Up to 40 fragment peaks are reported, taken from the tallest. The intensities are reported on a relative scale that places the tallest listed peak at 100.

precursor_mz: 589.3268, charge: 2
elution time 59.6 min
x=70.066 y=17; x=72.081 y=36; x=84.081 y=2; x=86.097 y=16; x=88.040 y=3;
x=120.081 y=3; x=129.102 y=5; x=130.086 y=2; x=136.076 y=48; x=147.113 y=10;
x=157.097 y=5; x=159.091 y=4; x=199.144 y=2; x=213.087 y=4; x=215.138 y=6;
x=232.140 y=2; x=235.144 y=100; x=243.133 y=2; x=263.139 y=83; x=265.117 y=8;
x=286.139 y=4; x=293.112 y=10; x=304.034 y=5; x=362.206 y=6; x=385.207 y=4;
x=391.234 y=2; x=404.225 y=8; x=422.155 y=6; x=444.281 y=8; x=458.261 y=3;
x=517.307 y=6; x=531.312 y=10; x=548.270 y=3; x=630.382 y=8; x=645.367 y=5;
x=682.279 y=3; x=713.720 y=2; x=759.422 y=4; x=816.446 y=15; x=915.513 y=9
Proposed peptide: YVVGEVSPSIK
Match confidence: 0.99
Could also be: none in contention
Mods: none
Molecular formula: C54H88N12O17
Precursor mass error: +0.0 ppm
Bonds covered: 7 of 10
Source protein: Protein disulfide-isomerase (CNAG_06240, J9VW50)
Location: 341-351
Measured neutral mass: 1176.639 Da
Order not shown by the fragments: Y1-V2, P8-I10
Interpreted peaks: 70.066: imm(P), 72.081: imm(V), 84.081: imm(K-NH3), 86.097: imm(L/I), 129.102: y_1-H2O, 130.086: y_1-NH3, 136.076: imm(Y), 147.113: y_1, 157.097: int VG, 199.144: int VV, 235.144: a_2, 263.139: b_2, 286.139: int VGE, 362.206: b_3, 385.207: int VVGE, 444.281: y_4, 458.261: y_9^2, 531.312: y_5, 548.270: b_5, 630.382: y_6, 759.422: y_7, 816.446: y_8, 915.513: y_9
Apparently also in the isolation window: YEELQITAGR/2 at m/z 590.30, with 232.140: y_2, 293.112: b_2, 404.225: y_4, 422.155: b_3, 517.307: y_5, 645.367: y_6

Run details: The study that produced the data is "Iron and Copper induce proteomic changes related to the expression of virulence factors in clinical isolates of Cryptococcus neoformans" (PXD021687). Taxon: Cryptococcus neoformans VNI. The sample was digested using trypsin. What were the spectra measured on? Q Exactive HF.